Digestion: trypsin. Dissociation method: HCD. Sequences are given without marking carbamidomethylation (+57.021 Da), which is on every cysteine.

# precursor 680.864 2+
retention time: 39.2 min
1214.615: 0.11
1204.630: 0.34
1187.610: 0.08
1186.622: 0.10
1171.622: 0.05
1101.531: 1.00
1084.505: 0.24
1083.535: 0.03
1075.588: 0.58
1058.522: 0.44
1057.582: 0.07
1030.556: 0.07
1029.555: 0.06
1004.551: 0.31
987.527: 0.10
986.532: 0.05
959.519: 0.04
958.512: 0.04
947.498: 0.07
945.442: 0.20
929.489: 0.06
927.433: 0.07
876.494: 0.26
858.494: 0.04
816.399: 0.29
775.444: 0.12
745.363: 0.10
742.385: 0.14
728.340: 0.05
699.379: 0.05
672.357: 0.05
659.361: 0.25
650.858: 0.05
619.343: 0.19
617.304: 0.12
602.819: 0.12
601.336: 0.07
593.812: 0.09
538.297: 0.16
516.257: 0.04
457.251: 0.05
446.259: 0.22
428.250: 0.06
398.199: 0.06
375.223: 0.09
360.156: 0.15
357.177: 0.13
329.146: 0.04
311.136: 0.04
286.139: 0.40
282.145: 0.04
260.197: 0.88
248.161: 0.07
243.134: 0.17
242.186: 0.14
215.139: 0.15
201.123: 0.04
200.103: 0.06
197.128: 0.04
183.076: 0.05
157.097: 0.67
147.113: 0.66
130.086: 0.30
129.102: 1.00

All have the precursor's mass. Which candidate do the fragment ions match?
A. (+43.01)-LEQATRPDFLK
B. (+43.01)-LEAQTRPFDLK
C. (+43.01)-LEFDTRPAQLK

(B)
Matched b and y fragment ions: 14 for A, 17 for B and 10 for C.

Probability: 99%
Interpreted peaks:
129.102,a_1
130.086,y_1-NH3
147.113,y_1
157.097,b_1
200.103,internal AQ
242.186,y_2-H2O
260.197,y_2
286.139,b_2
311.136,internal EAQ-H2O
329.146,internal EAQ
357.177,b_3
360.156,internal PFD
375.223,y_3
457.251,internal AQTR
516.257,internal RPFD
538.297,y_9++
593.812,y_10-H2O++
601.336,y_5-H2O
602.819,y_10++
619.343,y_5
672.357,precursor-NH3++
742.385,b_6
775.444,y_6
876.494,y_7
986.532,y_8-H2O
987.527,y_8-NH3
1004.551,y_8
1057.582,y_9-H2O
1075.588,y_9
1084.505,b_9-NH3
1101.531,b_9
1186.622,y_10-H2O
1187.610,y_10-NH3
1204.630,y_10
1214.615,b_10